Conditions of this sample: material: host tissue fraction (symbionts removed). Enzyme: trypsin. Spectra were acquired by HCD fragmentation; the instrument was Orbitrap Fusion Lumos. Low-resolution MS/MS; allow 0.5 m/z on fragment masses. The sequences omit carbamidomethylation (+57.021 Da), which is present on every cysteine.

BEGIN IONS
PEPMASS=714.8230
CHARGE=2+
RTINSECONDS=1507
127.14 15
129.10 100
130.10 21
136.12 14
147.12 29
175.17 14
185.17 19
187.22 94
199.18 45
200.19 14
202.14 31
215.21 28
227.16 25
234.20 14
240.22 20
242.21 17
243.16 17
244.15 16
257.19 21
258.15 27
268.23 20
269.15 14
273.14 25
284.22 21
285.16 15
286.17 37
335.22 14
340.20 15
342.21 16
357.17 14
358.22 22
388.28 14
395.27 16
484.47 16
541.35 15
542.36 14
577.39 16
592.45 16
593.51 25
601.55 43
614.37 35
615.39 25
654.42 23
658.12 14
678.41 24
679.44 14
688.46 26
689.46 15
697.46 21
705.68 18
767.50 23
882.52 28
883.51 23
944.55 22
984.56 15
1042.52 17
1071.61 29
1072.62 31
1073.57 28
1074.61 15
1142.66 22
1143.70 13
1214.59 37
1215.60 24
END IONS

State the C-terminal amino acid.
Lysine [K].

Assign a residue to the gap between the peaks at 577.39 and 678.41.
The gap is 101.02, which matches threonine (T), residue mass 101.05.

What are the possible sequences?
TLGDCGFTNQTSK 99%

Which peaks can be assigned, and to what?
129.10 (y1-H2O), 147.12 (y1), 187.22 (a2), 215.21 (b2), 234.20 (y2), 335.22 (y3), 577.39 (y5), 678.41 (y6), 679.44 (y6 isotope), 882.52 (y8), 1042.52 (y9), 1214.59 (y11), 1215.60 (y11 isotope)

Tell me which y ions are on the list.
y1, y2, y3, y5, y6, y8, y9 and y11.